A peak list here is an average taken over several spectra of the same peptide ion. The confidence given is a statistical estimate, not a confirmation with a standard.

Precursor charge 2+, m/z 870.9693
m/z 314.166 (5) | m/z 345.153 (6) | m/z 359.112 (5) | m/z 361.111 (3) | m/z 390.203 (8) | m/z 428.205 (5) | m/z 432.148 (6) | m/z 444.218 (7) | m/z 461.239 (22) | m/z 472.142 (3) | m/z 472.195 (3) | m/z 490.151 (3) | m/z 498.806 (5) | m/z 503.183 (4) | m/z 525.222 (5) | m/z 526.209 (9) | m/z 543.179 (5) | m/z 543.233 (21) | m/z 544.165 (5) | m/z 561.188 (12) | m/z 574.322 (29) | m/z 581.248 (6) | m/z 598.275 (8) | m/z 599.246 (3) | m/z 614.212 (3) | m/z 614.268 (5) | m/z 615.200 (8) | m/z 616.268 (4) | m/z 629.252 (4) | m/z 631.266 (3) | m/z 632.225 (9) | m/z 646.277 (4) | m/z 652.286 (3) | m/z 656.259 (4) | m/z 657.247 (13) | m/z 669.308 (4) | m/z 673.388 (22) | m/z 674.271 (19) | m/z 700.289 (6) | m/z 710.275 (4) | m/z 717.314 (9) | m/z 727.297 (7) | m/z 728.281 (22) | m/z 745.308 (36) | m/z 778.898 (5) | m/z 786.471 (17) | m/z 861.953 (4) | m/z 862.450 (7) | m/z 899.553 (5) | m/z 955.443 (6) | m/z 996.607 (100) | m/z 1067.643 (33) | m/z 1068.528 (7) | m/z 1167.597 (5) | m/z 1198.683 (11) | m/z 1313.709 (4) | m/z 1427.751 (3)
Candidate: ALENDMAPILVIATNR (0.99)
Mods: none; Cleavages seen: 12 of 15
Ion assignments:
m/z 314.166 (5) <b(3)> | m/z 345.153 (6) <?> | m/z 359.112 (5) <int. END> | m/z 361.111 (3) <int. NDM> | m/z 390.203 (8) <y(3)> | m/z 428.205 (5) <b(4)> | m/z 432.148 (6) <int. NDMA> | m/z 444.218 (7) <y(4)-NH3> | m/z 461.239 (22) <y(4)> | m/z 472.142 (3) <?> | m/z 472.195 (3) <int. LEND> | m/z 490.151 (3) <int. ENDM> | m/z 498.806 (5) <y(9)++> | m/z 503.183 (4) <?> | m/z 525.222 (5) <b(5)-H2O> | m/z 526.209 (9) <b(5)-NH3> | m/z 543.179 (5) <?> | m/z 543.233 (21) <b(5)> | m/z 544.165 (5) <?> | m/z 561.188 (12) <?> | m/z 574.322 (29) <y(5)> | m/z 581.248 (6) <?> | m/z 598.275 (8) <?> | m/z 599.246 (3) <?> | m/z 614.212 (3) <?> | m/z 614.268 (5) <?> | m/z 615.200 (8) <?> | m/z 616.268 (4) <?> | m/z 629.252 (4) <?> | m/z 631.266 (3) <?> | m/z 632.225 (9) <?> | m/z 646.277 (4) <a(6)> | m/z 652.286 (3) <?> | m/z 656.259 (4) <b(6)-H2O> | m/z 657.247 (13) <b(6)-NH3> | m/z 669.308 (4) <?> | m/z 673.388 (22) <y(6)> | m/z 674.271 (19) <b(6)> | m/z 700.289 (6) <?> | m/z 710.275 (4) <?> | m/z 717.314 (9) <a(7)> | m/z 727.297 (7) <b(7)-H2O> | m/z 728.281 (22) <b(7)-NH3> | m/z 745.308 (36) <b(7)> | m/z 778.898 (5) <y(14)++> | m/z 786.471 (17) <y(7)> | m/z 861.953 (4) <prec-H2O++> | m/z 862.450 (7) <prec-NH3++> | m/z 899.553 (5) <y(8)> | m/z 955.443 (6) <b(9)> | m/z 996.607 (100) <y(9)> | m/z 1067.643 (33) <y(10)> | m/z 1068.528 (7) <b(10)> | m/z 1167.597 (5) <b(11)> | m/z 1198.683 (11) <y(11)> | m/z 1313.709 (4) <y(12)> | m/z 1427.751 (3) <y(13)>

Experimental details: The sample originates from Zea mays. Peptides were fragmented with CID.